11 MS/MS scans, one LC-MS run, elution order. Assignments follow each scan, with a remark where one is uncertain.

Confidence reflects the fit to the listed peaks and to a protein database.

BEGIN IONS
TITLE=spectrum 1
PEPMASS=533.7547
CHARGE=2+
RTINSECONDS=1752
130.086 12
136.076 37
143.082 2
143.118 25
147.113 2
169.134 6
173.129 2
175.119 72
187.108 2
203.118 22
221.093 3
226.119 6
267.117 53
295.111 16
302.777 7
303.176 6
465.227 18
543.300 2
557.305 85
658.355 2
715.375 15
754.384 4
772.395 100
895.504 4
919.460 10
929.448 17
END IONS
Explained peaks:
m/z 175.119: y(1)+
m/z 557.305: y(5)+
m/z 658.355: y(6)+
m/z 715.375: y(7)+
m/z 772.395: y(8)+
m/z 919.460: y(9)+
m/z 295.111: b(2)+
m/z 754.384: y(8)-H2O+
m/z 267.117: a(2)+
Candidate: M(ox)FGGTPSPTR
Confidence: near certain
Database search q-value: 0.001
Observed mass: 1065.495 Da

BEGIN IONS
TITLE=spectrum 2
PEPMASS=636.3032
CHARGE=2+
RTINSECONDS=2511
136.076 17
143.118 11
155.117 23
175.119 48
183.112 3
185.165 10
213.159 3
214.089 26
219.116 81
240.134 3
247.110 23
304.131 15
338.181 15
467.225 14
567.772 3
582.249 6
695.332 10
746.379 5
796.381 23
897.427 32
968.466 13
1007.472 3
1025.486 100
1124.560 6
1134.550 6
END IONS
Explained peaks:
m/z 175.119: y(1)+
m/z 338.181: y(2)+
m/z 467.225: y(3)+
m/z 582.249: y(4)+
m/z 695.332: y(5)+
m/z 796.381: y(6)+
m/z 897.427: y(7)+
m/z 968.466: y(8)+
m/z 1025.486: y(9)+
m/z 1124.560: y(10)+
m/z 247.110: b(2)+
m/z 304.131: b(3)+
m/z 1007.472: y(9)-H2O+
m/z 183.112: b(2)-CH4SO+
m/z 240.134: b(3)-CH4SO+
m/z 219.116: a(2)+
m/z 136.076: imm(Y)
Candidate: M(ox)VGATTLDEYR
Confidence: near certain
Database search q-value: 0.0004
Observed mass: 1270.592 Da

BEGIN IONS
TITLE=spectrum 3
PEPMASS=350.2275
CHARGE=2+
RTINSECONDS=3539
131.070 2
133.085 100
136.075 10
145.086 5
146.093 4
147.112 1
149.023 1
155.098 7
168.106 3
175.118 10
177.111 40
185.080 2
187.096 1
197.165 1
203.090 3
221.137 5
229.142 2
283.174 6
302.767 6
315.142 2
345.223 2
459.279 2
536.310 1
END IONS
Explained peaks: none made
Candidate: unknown
Observed mass: 698.440 Da

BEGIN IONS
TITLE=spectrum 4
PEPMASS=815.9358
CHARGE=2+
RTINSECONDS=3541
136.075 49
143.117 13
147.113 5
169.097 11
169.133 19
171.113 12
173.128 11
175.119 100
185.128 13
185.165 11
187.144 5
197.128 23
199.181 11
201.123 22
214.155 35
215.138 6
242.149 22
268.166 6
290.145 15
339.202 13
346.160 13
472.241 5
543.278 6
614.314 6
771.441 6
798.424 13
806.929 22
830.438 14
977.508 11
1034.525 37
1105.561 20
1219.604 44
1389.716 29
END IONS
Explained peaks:
m/z 175.119: y(1)+
m/z 290.145: y(2)+
m/z 830.438: y(8)+
m/z 977.508: y(9)+
m/z 1034.525: y(10)+
m/z 1105.561: y(11)+
m/z 1219.604: y(12)+
m/z 1389.716: y(14)+
m/z 242.149: b(2)+
m/z 214.155: a(2)+
m/z 806.929: p-H2O++
m/z 143.117: int AV-CO
m/z 171.113: int AV
m/z 185.128: int IA
Candidate: QIAVNAGFEGGVVVDR
Confidence: near certain
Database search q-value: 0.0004
Observed mass: 1629.857 Da

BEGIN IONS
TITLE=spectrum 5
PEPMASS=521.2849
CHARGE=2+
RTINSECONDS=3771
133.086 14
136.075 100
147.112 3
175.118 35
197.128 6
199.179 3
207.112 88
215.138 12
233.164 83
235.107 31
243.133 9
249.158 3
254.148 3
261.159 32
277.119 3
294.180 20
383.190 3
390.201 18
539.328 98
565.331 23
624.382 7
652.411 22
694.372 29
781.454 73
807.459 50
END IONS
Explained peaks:
m/z 147.112: y(1)+
m/z 294.180: y(2)+
m/z 565.331: y(5)+
m/z 694.372: y(6)+
m/z 807.459: y(7)+
m/z 235.107: b(2)+
m/z 207.112: a(2)+
m/z 197.128: int TL-H2O
m/z 215.138: int TL
m/z 233.164: int LF-CO
m/z 243.133: int LE
m/z 261.159: int LF
m/z 136.075: imm(Y)
Candidate: AYLEGTLFK
Confidence: toss-up
Lower-ranked matches: AYIEGTLFK (toss-up)
Mass alone cannot separate the I and L versions.
Observed mass: 1040.555 Da

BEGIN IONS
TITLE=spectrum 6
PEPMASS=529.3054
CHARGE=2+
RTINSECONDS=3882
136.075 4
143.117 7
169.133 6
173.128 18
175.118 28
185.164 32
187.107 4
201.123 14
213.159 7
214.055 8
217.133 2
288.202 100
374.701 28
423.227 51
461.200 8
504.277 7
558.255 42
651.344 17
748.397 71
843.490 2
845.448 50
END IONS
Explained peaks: none made
Candidate: unknown
Observed mass: 1056.596 Da

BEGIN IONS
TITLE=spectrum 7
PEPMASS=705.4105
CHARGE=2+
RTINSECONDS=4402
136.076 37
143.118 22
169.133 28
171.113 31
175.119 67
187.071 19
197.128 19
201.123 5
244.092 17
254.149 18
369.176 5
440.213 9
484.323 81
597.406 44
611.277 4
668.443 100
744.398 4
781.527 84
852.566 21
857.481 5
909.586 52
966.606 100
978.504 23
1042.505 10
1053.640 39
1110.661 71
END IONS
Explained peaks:
m/z 175.119: y(1)+
m/z 484.323: y(4)+
m/z 597.406: y(5)+
m/z 668.443: y(6)+
m/z 781.527: y(7)+
m/z 852.566: y(8)+
m/z 909.586: y(9)+
m/z 966.606: y(10)+
m/z 1053.640: y(11)+
m/z 1110.661: y(12)+
m/z 171.113: b(2)+
m/z 611.277: b(8)-H2O+
m/z 143.118: a(2)+
m/z 187.071: int GE
m/z 244.092: int GEG
Candidate: LGEGSGGALALPLVR
Confidence: near certain
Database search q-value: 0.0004
Observed mass: 1408.806 Da

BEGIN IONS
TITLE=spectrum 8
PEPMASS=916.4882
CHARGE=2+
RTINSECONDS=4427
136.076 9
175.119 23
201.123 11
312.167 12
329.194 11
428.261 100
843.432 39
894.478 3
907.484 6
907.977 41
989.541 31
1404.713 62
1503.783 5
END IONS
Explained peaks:
m/z 175.119: y(1)+
m/z 329.194: y(3)+
m/z 428.261: y(4)+
m/z 989.541: y(9)+
m/z 843.432: b(8)+
m/z 1404.713: b(13)+
m/z 1503.783: b(14)+
m/z 312.167: y(3)-NH3+
m/z 907.484: p-H2O++
m/z 907.977: p-NH3++
Candidate: RTNTALADLVFSDVPGR
Confidence: very likely
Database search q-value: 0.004
Observed mass: 1830.962 Da

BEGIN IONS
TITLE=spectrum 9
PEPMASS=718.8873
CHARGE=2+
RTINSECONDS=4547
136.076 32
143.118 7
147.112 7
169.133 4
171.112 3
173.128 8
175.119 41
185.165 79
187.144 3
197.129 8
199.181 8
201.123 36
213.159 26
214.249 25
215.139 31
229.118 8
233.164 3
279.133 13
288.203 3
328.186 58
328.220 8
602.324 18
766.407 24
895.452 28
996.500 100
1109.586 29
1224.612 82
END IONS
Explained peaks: none made
Candidate: no peptide assigned
Observed mass: 1435.760 Da

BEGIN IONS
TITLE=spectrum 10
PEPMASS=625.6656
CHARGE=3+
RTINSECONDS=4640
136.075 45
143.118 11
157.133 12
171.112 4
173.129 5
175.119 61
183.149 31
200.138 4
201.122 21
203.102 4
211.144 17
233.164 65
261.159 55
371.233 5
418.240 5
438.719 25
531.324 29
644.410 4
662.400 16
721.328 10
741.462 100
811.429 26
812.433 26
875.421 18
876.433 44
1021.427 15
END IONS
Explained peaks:
m/z 175.119: y(1)+
m/z 418.240: y(4)+
m/z 531.324: y(5)+
m/z 644.410: y(6)+
m/z 741.462: y(7)+
m/z 371.233: y(7)++
m/z 1021.427: b(10)+
m/z 721.328: int PHPEIM(ox)
Candidate: AGGDPHPEIM(ox)IPLIGSVR
Confidence: very likely
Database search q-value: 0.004
Observed mass: 1873.975 Da

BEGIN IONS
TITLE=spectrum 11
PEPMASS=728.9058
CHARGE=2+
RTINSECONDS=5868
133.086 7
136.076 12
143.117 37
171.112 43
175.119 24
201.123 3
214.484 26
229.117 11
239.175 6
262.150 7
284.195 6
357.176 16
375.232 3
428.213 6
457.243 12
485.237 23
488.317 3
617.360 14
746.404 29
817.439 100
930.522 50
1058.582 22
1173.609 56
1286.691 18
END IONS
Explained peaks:
m/z 175.119: y(1)+
m/z 262.150: y(2)+
m/z 375.232: y(3)+
m/z 488.317: y(4)+
m/z 617.360: y(5)+
m/z 746.404: y(6)+
m/z 817.439: y(7)+
m/z 930.522: y(8)+
m/z 1058.582: y(9)+
m/z 1173.609: y(10)+
m/z 1286.691: y(11)+
m/z 171.112: b(2)+
m/z 284.195: b(3)+
m/z 143.117: a(2)+
m/z 201.123: int LS
m/z 229.117: int LD
m/z 357.176: int LDQ
m/z 428.213: int DQLA
Candidate: AVLDQLAEELLSR
Confidence: near certain
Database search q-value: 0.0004
Observed mass: 1455.797 Da

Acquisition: Ancient dental calculus from individuals at archaeological sites in the Eastern Eurasian steppe was analysed by shotgun proteomics to detect dietary milk proteins. The aim was to date the onset of ruminant and horse dairying across about 5000 years. The sample: organism: Homo sapiens (ancient); material: dental calculus; extract: demineralized, SP3 protein extraction. Enzymatic digestion was performed using trypsin. Which instrument? Q Exactive.